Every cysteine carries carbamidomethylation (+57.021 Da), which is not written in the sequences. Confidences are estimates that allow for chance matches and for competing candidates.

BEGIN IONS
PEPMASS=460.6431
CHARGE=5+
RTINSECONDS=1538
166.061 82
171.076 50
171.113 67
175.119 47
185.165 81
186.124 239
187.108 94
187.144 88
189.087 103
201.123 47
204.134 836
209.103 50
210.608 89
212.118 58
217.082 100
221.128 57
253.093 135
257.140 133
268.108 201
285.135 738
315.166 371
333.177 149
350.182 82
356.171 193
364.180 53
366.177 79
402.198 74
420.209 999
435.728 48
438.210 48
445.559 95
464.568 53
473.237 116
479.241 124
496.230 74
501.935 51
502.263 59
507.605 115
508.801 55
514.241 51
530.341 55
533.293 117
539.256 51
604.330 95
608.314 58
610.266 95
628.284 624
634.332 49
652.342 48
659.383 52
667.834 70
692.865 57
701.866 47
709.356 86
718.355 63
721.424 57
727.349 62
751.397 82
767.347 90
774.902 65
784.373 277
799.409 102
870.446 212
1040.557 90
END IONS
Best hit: FHAGTNVGIGKDHTLFALSEGK
Match probability: 0.99
Modifications: none; Monoisotopic mass: 2298.1757 Da; Precursor error: +1.5 ppm; Explained intensity: 75%; Bond coverage: 15 of 21; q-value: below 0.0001; Protein match: Large ribosomal subunit protein bL27 (rpmA, B6EL42); Protein's organism: Aliivibrio salmonicida
Peak labels: int(GI) 171.113; y2-H2O 186.124; y2-NH3 187.108; int(SE-CO) 189.087; int(LS) 201.123; y2 204.134; int(HA) 209.103; y4++ 210.608; int(SE) 217.082; int(DH) 253.093; a2 257.140; b2 285.135; y3-H2O 315.166; y3 333.177; b3 356.171; b7++ 364.180; y4-H2O 402.198; y4 420.209; int(GKDH) 438.210; b13+++ 445.559; b14+++ 479.241; b5-H2O 496.230; b5 514.241; y5 533.293; y6 604.330; b6 628.284; b13++ 667.834; y13-H2O++ 692.865; y13++ 701.866; b14-H2O++ 709.356; b14++ 718.355; b7 727.349; y7 751.397; b8-NH3 767.347; b15++ 774.902; b8 784.373

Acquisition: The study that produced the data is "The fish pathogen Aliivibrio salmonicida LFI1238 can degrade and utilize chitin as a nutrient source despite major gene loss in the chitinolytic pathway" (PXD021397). Species: Aliivibrio salmonicida LFI1238. Conditions of this sample: strain: LFI1238; medium: minimal medium with 1% beta-chitin as sole carbon source; time: mid-exponential phase. The peptides result from digestion with trypsin. Mass spectrometer: Q Exactive. Fragmentation method: HCD.